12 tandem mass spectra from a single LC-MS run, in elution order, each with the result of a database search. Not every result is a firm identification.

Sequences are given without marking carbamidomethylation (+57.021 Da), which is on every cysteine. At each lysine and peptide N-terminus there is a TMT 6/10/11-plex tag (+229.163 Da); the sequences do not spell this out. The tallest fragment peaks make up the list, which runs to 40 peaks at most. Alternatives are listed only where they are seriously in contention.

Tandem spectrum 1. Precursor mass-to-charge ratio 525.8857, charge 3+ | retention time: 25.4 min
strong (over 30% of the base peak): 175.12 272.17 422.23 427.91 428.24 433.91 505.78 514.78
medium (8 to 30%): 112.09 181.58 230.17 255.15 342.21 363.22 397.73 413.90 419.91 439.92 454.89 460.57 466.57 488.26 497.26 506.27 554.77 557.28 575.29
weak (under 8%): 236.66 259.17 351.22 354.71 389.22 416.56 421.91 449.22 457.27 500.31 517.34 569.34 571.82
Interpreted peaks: 175.12: y(1) | 272.17: y(2) | 500.31: b(2) | 255.15: y(2)-17 | 488.26: y(4)-98 | 569.34: b(3)-98 | 363.22: b(4)-98(2+) | 112.09: imm. R-17 | 230.17: tag ion
Leading candidate: RNS(ph)RS(ph)FS(ph)PR
Confidence in the match: 95%
Elemental formula: C53[13C]4H98N20[15N]O25P3; Bonds covered: 3 of 8; Protein match: peptidylprolyl isomerase (PF3D7_0812500, Q8IAW1)

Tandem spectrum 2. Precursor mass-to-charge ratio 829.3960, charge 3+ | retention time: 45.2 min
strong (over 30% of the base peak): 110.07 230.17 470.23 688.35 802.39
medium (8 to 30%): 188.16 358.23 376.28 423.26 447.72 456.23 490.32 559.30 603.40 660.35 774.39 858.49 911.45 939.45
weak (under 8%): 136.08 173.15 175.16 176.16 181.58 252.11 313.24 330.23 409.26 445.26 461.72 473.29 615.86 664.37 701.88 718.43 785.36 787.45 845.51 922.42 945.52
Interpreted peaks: 376.28: y(1) | 490.32: y(2) | 603.40: y(3) | 718.43: y(4) | 358.23: b(1) | 445.26: b(2) | 559.30: b(3) | 688.35: b(4) | 802.39: b(5) | 939.45: b(6) | 470.23: b(6)(2+) | 473.29: y(2)-17 | 787.45: y(5)-98 | 858.49: y(6)-98 | 945.52: y(7)-98 | 785.36: b(5)-17 | 922.42: b(6)-17 | 461.72: b(6)-17(2+) | 330.23: a(1) | 660.35: a(4) | 774.39: a(5) | 911.45: a(6) | 252.11: NH internal | 110.07: imm. H | 136.08: imm. Y | 230.17: tag ion
Leading candidate: QSNENHIYNNSAS(ph)DINK
Confidence in the match: 95%
Elemental formula: C95[13C]8H163N28[15N]2O39P; Bonds covered: 10 of 16; Protein match: J domain-containing protein (PF3D7_1142100, Q8IHU4); Termini: one end was not made by the enzyme

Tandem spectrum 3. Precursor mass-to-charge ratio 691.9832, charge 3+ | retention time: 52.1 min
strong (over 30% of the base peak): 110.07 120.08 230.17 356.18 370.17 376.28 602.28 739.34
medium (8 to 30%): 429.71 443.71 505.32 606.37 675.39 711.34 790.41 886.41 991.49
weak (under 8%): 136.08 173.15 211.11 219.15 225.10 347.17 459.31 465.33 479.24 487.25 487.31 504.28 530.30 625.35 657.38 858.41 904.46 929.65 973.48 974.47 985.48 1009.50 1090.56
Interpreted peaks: 376.28: y(1) | 505.32: y(2) | 606.37: y(3) | 487.25: b(2) | 602.28: b(3) | 739.34: b(4) | 370.17: b(4)(2+) | 886.41: b(5) | 443.71: b(5)(2+) | 985.48: b(6) | 487.31: y(2)-18 | 675.39: y(4)-98 | 790.41: y(5)-98 | 904.46: y(6)-98 | 991.49: y(7)-98 | 1090.56: y(8)-98 | 711.34: a(4) | 858.41: a(5) | 110.07: imm. H | 120.08: imm. F | 230.17: tag ion
Leading candidate: PCDHFVSNDS(ph)TEK
Confidence in the match: 90%
Other contenders: PCDHFVSNDST(ph)EK 5%
Positional isomers that this scan does not fully resolve.
Elemental formula: C79[13C]8H135N20[15N]2O32PS; Bonds covered: 8 of 12; Protein match: Basal complex transmembrane protein 2 (PF3D7_0704100, C0H4K4)

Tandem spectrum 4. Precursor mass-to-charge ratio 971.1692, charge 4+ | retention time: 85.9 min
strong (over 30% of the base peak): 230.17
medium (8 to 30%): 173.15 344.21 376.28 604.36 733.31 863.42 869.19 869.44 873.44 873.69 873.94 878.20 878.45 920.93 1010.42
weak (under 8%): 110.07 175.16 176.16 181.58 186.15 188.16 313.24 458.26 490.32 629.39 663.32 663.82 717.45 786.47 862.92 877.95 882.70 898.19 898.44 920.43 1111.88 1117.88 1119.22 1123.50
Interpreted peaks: 376.28: y(1) | 490.32: y(2) | 604.36: y(3) | 717.45: y(4) | 344.21: b(1) | 458.26: b(2) | 733.31: b(4) | 1010.42: b(6) | 1123.50: b(7) | 862.92: b(10)(2+) | 920.43: b(11)(2+) | 786.47: y(5)-98 | 629.39: y(7)-98(2+) | 230.17: tag ion | 863.42: b(10)(2+) 13C | 920.93: b(11)(2+) 13C
Leading candidate: NNCDYNIKEDDES(ph)GS(ph)S(ph)NKS(ph)INNK
Confidence in the match: 95%
Elemental formula: C136[13C]16H249N37[15N]4O66P4S; Bonds covered: 11 of 22; Protein match: HECT-type E3 ubiquitin transferase (PF3D7_0704600, C0H4K6)

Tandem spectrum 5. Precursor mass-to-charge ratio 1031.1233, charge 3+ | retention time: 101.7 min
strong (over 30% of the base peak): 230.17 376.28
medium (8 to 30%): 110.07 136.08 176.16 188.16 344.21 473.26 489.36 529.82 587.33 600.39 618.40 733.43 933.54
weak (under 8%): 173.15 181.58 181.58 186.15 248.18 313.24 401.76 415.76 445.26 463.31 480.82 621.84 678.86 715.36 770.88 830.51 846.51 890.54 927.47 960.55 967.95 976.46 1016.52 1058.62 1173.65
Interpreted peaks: 376.28: y(1) | 489.36: y(2) | 618.40: y(3) | 733.43: y(4) | 846.51: y(5) | 960.55: y(6) | 344.21: b(1) | 473.26: b(2) | 830.51: b(3) | 415.76: b(3)(2+) | 1058.62: b(5) | 529.82: b(5)(2+) | 1173.65: b(6) | 587.33: b(6)(2+) | 600.39: y(3)-18 | 621.84: b(7)-98(2+) | 678.86: b(8)-98(2+) | 445.26: a(2) | 230.17: tag ion
Leading candidate: NEKIDDS(ph)NS(ph)DS(ph)NNNIDELK
Confidence in the match: 99%
Elemental formula: C109[13C]12H201N29[15N]3O55P3; Bonds covered: 11 of 18; Protein match: U4/U6 snRNA-associated-splicing factor, putative (PF3D7_0920900, Q8I2U4)

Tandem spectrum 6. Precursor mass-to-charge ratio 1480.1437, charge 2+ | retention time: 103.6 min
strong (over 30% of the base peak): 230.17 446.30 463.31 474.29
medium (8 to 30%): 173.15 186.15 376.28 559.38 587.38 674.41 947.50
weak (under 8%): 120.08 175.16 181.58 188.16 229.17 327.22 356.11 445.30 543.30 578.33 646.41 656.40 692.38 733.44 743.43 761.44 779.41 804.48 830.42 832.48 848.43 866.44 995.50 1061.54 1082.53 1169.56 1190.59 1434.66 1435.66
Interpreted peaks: 376.28: y(1) | 463.31: y(2) | 578.33: y(3) | 692.38: y(4) | 779.41: y(5) | 866.44: y(6) | 327.22: b(1) | 474.29: b(2) | 587.38: b(3) | 674.41: b(4) | 761.44: b(5) | 832.48: b(6) | 947.50: b(7) | 1061.54: b(8) | 1190.59: b(9) | 1434.66: b(11) | 445.30: y(2)-18 | 848.43: y(6)-18 | 995.50: y(7)-18 | 1082.53: y(8)-98 | 1169.56: y(9)-98 | 656.40: b(4)-18 | 743.43: b(5)-18 | 446.30: a(2) | 559.38: a(3) | 646.41: a(4) | 733.44: a(5) | 804.48: a(6) | 120.08: imm. F | 230.17: tag ion | 1435.66: b(11) 13C
Leading candidate: PFLSSADNEEDEESS(ph)FSSNDSK
Confidence in the match: 55%
Other contenders: PFLSSADNEEDEESSFS(ph)SNDSK 25%; PFLSSADNEEDEES(ph)SFSSNDSK 15%
Positional isomers that this scan does not fully resolve.
Protein match: Glideosome-associated protein 40, putative (PF3D7_0515700, Q8I3V1)

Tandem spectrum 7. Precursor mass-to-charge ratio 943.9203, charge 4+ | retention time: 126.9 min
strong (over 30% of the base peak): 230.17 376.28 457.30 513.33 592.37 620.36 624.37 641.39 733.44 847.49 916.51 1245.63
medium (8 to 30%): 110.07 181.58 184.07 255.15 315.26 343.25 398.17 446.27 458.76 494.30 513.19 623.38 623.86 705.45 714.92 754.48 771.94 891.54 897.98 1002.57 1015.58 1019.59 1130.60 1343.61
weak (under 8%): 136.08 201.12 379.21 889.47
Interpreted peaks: 376.28: y(1) | 513.33: y(2) | 641.39: y(3) | 754.48: y(4) | 891.54: y(5) | 446.27: y(5)(2+) | 1019.59: y(6) | 623.86: y(8)(2+) | 343.25: b(1) | 457.30: b(2) | 620.36: b(3) | 733.44: b(4) | 847.49: b(5) | 1343.61: b(9) | 623.38: y(3)-18 | 624.37: y(3)-17 | 1002.57: y(6)-17 | 714.92: y(10)-98(2+) | 771.94: y(11)-98(2+) | 916.51: b(6)-98 | 1015.58: b(7)-98 | 1130.60: b(8)-98 | 1245.63: b(9)-98 | 315.26: a(1) | 592.37: a(3) | 705.45: a(4) | 379.21: IQH internal | 110.07: imm. H | 136.08: imm. Y | 230.17: tag ion
Leading candidate: INYINS(ph)VDDINNS(ph)S(ph)NNS(ph)INIQHIQHK
Confidence in the match: 99%
Elemental formula: C142[13C]8H244N42[15N]2O61P4; Bonds covered: 13 of 25; Protein match: Major facilitator superfamily-related transporter, putative (PF3D7_0312500, O77343)

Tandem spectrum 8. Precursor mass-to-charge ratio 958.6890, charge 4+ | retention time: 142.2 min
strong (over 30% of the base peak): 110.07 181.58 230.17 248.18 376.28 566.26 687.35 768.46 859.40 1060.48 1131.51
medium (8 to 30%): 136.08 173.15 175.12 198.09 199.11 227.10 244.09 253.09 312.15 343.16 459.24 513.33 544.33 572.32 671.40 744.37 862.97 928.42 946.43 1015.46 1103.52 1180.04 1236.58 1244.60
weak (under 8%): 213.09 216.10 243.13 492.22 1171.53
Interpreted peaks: 175.12: y(1) | 459.24: b(2) | 572.32: b(3) | 687.35: b(4) | 744.37: b(5) | 859.40: b(6) | 946.43: b(7) | 1060.48: b(8) | 1131.51: b(9) | 1244.60: b(10) | 928.42: b(7)-18 | 544.33: a(3) | 1103.52: a(9) | 343.16: NLD internal | 230.17: tag ion
Leading candidate: DNLDGDSNAIIES(ph)INEVMNAEDASSVSERRDR as its M+1 isotope
Confidence in the match: 30%
Other contenders: DNLDGDSNAIIESINEVMNAEDASSVS(ph)ERRDR as its M+1 isotope 20%; DNLDGDSNAIIESINEVMNAEDAS(ph)SVSERRDR as its M+1 isotope 20%; DNLDGDSNAIIESINEVMNAEDASS(ph)VSERRDR as its M+1 isotope 20%
Positional isomers that this scan does not fully resolve.
Protein match: U4/U6.U5 small nuclear ribonucleoprotein, putative (PF3D7_0818000, C0H4V5)

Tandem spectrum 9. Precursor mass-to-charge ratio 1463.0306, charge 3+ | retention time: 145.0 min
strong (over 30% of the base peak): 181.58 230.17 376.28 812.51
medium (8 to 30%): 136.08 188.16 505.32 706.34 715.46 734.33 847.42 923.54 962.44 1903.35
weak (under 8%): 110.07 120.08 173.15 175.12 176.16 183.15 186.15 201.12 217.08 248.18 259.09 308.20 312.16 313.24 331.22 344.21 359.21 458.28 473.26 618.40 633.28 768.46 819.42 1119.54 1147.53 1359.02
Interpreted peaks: 376.28: y(1) | 505.32: y(2) | 618.40: y(3) | 715.46: y(4) | 812.51: y(5) | 359.21: b(1) | 473.26: b(2) | 633.28: b(3) | 734.33: b(4) | 847.42: b(5) | 962.44: b(6) | 1147.53: b(8) | 923.54: y(6)-17 | 331.22: a(1) | 706.34: a(4) | 819.42: a(5) | 1119.54: a(8) | 217.08: DT internal | 259.09: EE internal | 308.20: PPI internal | 230.17: tag ion
Leading candidate: ENCTLN(deam)GQS(ph)TILM(ox)NSNEENDETALDTIIQPPIEK
Confidence in the match: 90%
Elemental formula: C174[13C]8H299N44[15N]2O72PS2; Bonds covered: 12 of 33; Protein match: AP2 domain transcription factor AP2-I (PF3D7_1007700, Q8IJW6)

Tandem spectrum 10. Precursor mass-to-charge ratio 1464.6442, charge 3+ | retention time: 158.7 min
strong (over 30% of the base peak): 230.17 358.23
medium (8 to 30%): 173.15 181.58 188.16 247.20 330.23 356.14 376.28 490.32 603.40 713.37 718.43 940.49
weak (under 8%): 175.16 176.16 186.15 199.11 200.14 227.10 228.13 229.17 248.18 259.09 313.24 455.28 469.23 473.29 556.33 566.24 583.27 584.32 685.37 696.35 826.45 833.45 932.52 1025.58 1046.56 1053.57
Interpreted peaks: 376.28: y(1) | 490.32: y(2) | 603.40: y(3) | 718.43: y(4) | 833.45: y(5) | 932.52: y(6) | 1046.56: y(7) | 358.23: b(1) | 455.28: b(2) | 584.32: b(3) | 713.37: b(4) | 826.45: b(5) | 940.49: b(6) | 1053.57: b(7) | 473.29: y(2)-17 | 330.23: a(1) | 556.33: a(3) | 685.37: a(4) | 1025.58: a(7) | 199.11: PE-28 internal | 200.14: LN-28 internal | 227.10: PE internal | 228.13: LN internal | 259.09: EE internal | 356.14: PEE internal | 469.23: PEEL internal | 583.27: PEELN internal | 696.35: PEELNI internal | 230.17: tag ion
Leading candidate: QPEELNIMEGLEKS(ph)DDIMS(ph)DDS(ph)GNNVDDLNK
Confidence in the match: 65%

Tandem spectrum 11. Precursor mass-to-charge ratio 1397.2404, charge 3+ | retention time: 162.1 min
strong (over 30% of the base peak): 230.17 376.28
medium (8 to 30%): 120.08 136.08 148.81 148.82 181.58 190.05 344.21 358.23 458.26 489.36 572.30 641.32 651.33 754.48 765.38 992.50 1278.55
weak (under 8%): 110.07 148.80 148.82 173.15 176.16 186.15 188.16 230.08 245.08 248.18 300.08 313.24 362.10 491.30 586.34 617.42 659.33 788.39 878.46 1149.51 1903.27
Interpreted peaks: 376.28: y(1) | 491.30: y(2) | 651.33: y(3) | 765.38: y(4) | 878.46: y(5) | 992.50: y(6) | 344.21: b(1) | 458.26: b(2) | 572.30: b(3) | 659.33: b(4) | 1149.51: b(8) | 1278.55: b(9) | 641.32: b(4)-18 | 788.39: b(5)-18 | 230.08: ND internal | 245.08: DE internal | 120.08: imm. F | 136.08: imm. Y | 230.17: tag ion
Leading candidate: NNNSFNNDEIIILDS(ph)DT(ph)DDNNS(ph)TYNINCDK
Confidence in the match: 15%
Other contenders: NNNSFNNDEIIILDS(ph)DTDDNNS(ph)T(ph)YNINCDK 15%; NNNSFNNDEIIILDS(ph)DTDDNNS(ph)TY(ph)NINCDK 10%; NNNSFNNDEIIILDSDT(ph)DDNNS(ph)T(ph)YNINCDK 10%
Positional isomers that this scan does not fully resolve.

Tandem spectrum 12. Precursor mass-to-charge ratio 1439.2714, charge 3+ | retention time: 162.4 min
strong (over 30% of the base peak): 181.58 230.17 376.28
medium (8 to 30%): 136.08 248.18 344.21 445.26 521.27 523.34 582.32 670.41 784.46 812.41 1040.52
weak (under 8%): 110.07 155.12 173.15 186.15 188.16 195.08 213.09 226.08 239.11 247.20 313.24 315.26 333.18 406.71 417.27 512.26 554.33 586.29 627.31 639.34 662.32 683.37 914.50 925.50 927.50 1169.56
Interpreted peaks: 376.28: y(1) | 523.34: y(2) | 670.41: y(3) | 784.46: y(4) | 344.21: b(1) | 445.26: b(2) | 582.32: b(3) | 683.37: b(4) | 812.41: b(5) | 406.71: b(5)(2+) | 925.50: b(6) | 1040.52: b(7) | 1169.56: b(8) | 333.18: b(4)-18(2+) | 417.27: a(2) | 554.33: a(3) | 239.11: TH internal | 110.07: imm. H | 136.08: imm. Y | 230.17: tag ion
Leading candidate: NTHTELDETS(ph)IQNNLDS(ph)PYDDDSES(ph)LENFFK
Confidence in the match: 10%
Other contenders: NTHTELDETSIQNNLDS(ph)PYDDDS(ph)ES(ph)LENFFK 10%; NTHTELDETS(ph)IQNNLDS(ph)PYDDDS(ph)ESLENFFK 10%; NTHTELDET(ph)SIQNNLDS(ph)PYDDDSES(ph)LENFFK 10%
Positional isomers that this scan does not fully resolve.

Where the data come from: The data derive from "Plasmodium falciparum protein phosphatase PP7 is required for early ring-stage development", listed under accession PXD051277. Species sampled: Plasmodium falciparum 3D7. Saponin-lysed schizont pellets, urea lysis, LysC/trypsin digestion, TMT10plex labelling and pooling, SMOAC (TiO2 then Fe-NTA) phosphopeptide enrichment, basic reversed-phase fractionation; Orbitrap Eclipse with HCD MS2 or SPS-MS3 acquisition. Enzymatic digestion was performed using trypsin. Fragmentation was carried out by HCD, with Orbitrap Eclipse as the instrument.